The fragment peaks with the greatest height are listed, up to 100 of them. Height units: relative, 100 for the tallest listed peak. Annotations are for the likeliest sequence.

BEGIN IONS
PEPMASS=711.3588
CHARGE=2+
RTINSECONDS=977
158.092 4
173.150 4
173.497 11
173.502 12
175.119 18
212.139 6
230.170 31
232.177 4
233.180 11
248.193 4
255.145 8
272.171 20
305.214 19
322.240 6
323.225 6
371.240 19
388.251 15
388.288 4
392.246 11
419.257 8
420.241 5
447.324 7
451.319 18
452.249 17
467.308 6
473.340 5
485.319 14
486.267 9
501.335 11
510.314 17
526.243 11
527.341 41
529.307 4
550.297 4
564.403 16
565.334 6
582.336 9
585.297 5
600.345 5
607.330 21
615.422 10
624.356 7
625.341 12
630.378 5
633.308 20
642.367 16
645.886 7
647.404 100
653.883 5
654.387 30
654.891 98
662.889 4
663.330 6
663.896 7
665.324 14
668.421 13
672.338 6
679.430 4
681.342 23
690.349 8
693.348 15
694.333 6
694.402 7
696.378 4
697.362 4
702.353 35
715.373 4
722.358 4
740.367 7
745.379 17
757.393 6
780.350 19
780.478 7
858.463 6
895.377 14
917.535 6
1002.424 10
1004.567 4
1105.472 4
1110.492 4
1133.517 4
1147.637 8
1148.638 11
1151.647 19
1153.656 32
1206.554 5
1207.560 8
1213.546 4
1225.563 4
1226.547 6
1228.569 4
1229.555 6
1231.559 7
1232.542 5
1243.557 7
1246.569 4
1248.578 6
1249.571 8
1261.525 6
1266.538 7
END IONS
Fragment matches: 175.119 y1; 272.171 y2; 371.240 y3; 527.341 y4; 642.367 y5; 757.393 y6; 419.257 b1; 550.297 b2; 665.324 b3; 780.350 b4; 895.377 b5; 526.243 b6^2+; 158.092 y1-NH3; 255.145 y2-NH3; 510.314 y4-NH3; 624.356 y5-H2O; 625.341 y5-NH3; 740.367 y6-NH3; 1133.517 b7-NH3; 702.353 precursor-H2O^2+; 305.214 tag ion
Peptide candidates:
* [+304.2071]-NMDDDRVPR (99%)
Mods: a TMTpro tag on the N-terminus
Molecular formula: C51[13C]7H97N17[15N]2O20S
Calculated monoisotopic mass: 1420.7054 Da
Intensity explained: 25%
Backbone bonds with an ion: 8 of 8
Residues whose order the peaks leave open: none

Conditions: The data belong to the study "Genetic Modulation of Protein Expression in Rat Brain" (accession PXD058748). Taxon: Rattus norvegicus. Conditions of this sample: material: whole brain. Digestion: trypsin. These are HCD spectra acquired on Orbitrap Fusion.